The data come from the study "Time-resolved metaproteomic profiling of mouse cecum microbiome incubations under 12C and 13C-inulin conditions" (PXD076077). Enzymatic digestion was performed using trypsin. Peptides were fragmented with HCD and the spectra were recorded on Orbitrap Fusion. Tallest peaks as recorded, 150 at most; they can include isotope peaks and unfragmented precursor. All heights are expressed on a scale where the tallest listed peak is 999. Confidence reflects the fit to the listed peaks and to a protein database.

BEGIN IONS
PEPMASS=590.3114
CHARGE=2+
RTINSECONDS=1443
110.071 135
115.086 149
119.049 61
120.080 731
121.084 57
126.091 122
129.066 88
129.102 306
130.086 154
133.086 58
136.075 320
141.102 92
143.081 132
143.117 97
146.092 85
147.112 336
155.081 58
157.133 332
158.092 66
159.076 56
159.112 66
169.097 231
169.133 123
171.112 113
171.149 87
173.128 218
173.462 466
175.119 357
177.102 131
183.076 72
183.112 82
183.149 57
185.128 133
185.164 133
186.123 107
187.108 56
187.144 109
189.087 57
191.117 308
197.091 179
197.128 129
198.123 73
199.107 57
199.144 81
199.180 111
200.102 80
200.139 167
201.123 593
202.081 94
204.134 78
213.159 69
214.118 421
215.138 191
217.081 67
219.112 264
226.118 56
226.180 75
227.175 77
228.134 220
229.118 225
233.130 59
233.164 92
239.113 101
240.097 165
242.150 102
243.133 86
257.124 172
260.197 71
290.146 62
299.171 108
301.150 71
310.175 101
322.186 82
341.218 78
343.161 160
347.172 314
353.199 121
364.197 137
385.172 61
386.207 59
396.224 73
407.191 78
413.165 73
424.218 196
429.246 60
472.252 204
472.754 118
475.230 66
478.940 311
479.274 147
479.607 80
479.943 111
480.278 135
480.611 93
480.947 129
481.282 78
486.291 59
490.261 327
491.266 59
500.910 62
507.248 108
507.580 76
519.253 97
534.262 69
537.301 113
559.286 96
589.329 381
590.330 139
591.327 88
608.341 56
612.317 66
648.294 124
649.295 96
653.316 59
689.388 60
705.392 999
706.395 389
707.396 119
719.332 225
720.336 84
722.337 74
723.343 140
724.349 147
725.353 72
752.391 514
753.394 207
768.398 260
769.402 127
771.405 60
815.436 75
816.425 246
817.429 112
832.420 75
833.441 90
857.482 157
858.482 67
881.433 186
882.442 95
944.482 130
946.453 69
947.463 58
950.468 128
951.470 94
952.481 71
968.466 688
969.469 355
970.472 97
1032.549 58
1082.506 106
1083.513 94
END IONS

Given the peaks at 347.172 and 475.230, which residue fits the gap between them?
A difference of 128.058 is observed; it matches glutamine (Q), residue mass 128.059.

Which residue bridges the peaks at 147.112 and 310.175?
The distance between the peaks is 163.063, which fits the residue mass of tyrosine (Y), 163.063.

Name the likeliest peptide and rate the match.
1) FAQQPALNYK (prob. 0.99)

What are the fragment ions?
705.392 -> y6; 120.080 -> imm. F; 706.395 -> y6 M+1; 147.112 -> y1; 136.075 -> imm. Y; 347.172 -> b3; 191.117 -> a2; 129.102 -> y1-H2O; 219.112 -> b2; 816.425 -> y7-NH3; 424.218 -> y3; 130.086 -> y1-NH3; 944.482 -> y8-NH3; 353.199 -> y6++; 707.396 -> y6 M+2; 537.301 -> y4; 817.429 -> y7-NH3 M+1; 299.171 -> internal-ALN; 310.175 -> y2; 559.286 -> internal-PALNY; 407.191 -> y3-NH3; 396.224 -> internal-PALN; 475.230 -> b4; 1032.549 -> y9; 121.084 -> imm. F M+1; 608.341 -> y5